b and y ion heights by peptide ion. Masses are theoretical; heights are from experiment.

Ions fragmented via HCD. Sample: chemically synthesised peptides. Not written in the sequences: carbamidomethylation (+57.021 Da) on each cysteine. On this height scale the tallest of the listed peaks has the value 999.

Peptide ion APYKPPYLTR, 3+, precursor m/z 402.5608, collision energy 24
169.097	118	b2
175.119	28	y1
195.129	9	y3++
276.167	93	y2
279.158	21	b5++
325.187	38	y5++
327.684	66	b6++
332.160	15	b3
373.713	927	y6++
389.251	256	y3
409.216	15	b7++
437.761	216	y7++
460.255	17	b4
519.293	238	y8++
552.314	122	y4
557.308	28	b5
567.819	478	y9++
649.367	138	y5
746.420	999	y6
817.424	16	b7
874.515	55	y7
1037.578	16	y8

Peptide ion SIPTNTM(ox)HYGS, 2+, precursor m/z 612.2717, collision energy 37
106.050	63	y1
163.071	57	y2
201.123	321	b2
326.135	190	y3
463.194	999	y4
512.214	551	y9++
610.229	199	y5
711.277	236	y6
825.320	476	y7
926.367	647	y8
1023.420	335	y9

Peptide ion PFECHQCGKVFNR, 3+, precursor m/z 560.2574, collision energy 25
175.119	72	y1
245.128	170	b2
289.162	21	y2
374.171	85	b3
400.163	54	b6++
436.230	93	y3
440.727	54	y7++
480.179	56	b7++
504.756	79	y8++
508.689	18	b8++
534.202	32	b4
535.299	142	y4
572.737	130	b9++
573.285	192	y9++
622.271	65	b10++
653.301	354	y10++
663.394	22	y5
671.261	52	b5
695.805	16	b11++
717.822	999	y11++
720.415	84	y6
752.827	21	b12++
791.356	864	y12++
799.319	57	b6
880.446	86	y7
1008.504	31	y8
1016.371	24	b8

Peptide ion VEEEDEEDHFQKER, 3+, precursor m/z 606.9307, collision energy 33
175.119	159	y1
229.118	483	b2
304.162	77	y2
354.195	10	y5++
358.161	39	b3
422.725	176	y6++
432.257	110	y3
480.238	79	y7++
487.203	5	b4
544.760	89	y8++
560.315	135	y4
602.230	4	b5
609.281	238	y9++
666.794	320	y10++
707.383	184	y5
731.316	332	y11++
758.315	3	b12++
795.837	999	y12++
844.442	200	y6
860.358	509	y13++
959.469	101	y7
1088.512	55	y8
1217.555	20	y9
1332.582	27	y10
1461.624	7	y11

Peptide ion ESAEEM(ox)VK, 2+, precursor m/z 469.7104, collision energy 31
147.113	599	y1
217.082	144	b2
246.181	292	y2
288.119	27	b3
361.673	107	y6++
393.217	423	y3
522.259	999	y4
651.302	853	y5
722.339	513	y6
809.371	290	y7

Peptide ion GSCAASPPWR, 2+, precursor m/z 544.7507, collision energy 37
145.061	61	b2
175.119	213	y1
305.091	119	b3
361.198	37	y2
376.129	42	b4
447.166	16	b5
458.251	138	y3
472.724	5	y8++
534.198	6	b6
555.304	999	y4
642.336	811	y5
713.373	994	y6
784.410	659	y7
944.441	88	y8

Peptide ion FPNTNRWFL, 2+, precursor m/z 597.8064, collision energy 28
132.102	57	y1
245.128	97	b2
279.170	82	y2
359.171	27	b3
365.685	10	b6++
458.725	160	b7++
460.219	15	b4
465.250	8	y3
475.746	11	y7++
524.272	999	y8++
532.259	119	b8++
621.351	25	y4
730.363	35	b6
735.394	107	y5
836.441	190	y6
916.442	100	b7
950.484	472	y7
1047.537	172	y8
1063.511	32	b8

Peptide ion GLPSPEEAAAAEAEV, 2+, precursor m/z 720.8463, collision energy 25
118.086	745	y1
247.129	877	y2
318.166	406	y3
355.198	513	b4
447.209	396	y4
710.336	412	b7
852.410	863	b9
923.447	747	b10
994.484	818	b11
1123.527	999	b12
1194.564	865	b13

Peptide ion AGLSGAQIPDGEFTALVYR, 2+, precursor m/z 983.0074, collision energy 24
129.066	1	b2
175.119	14	y1
242.150	13	b3
329.182	16	b4
338.182	47	y2
386.203	18	b5
437.251	36	y3
457.241	86	b6
528.280	10	y9++
550.335	22	y4
585.299	184	b7
621.372	15	y5
634.320	16	y11++
690.862	7	y12++
698.383	393	b8
722.420	13	y6
754.891	6	y13++
790.409	5	y14++
795.436	6	b9
818.920	6	y15++
862.436	12	y16++
869.488	25	y7
910.463	9	b10
918.978	9	y17++
947.489	3	y18++
967.484	4	b11
998.531	6	y8
1055.552	44	y9
1096.527	7	b12
1170.579	15	y10
1243.595	4	b13
1267.632	999	y11
1344.643	4	b14
1380.716	117	y12
1415.680	6	b15
1508.774	53	y13
1528.764	8	b16
1579.812	12	y14
1627.833	8	b17
1636.833	13	y15
1723.865	3	y16
1790.896	1	b18

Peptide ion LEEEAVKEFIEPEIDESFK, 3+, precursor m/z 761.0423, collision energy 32
147.113	146	y1
243.134	390	b2
294.181	75	y2
372.177	102	b3
381.213	125	y3
482.735	526	y8++
510.256	188	y4
572.256	96	b5
625.283	258	y5
671.325	178	b6
738.367	289	y6
805.901	53	y13++
867.409	198	y7
928.462	171	b8
955.475	57	y16++
964.462	999	y8
1019.996	86	y17++
1075.531	318	b9
1084.518	51	y18++
1093.505	168	y9
1188.615	55	b10
1206.589	86	y10
1353.657	54	y11
1482.700	53	y12
1610.795	42	y13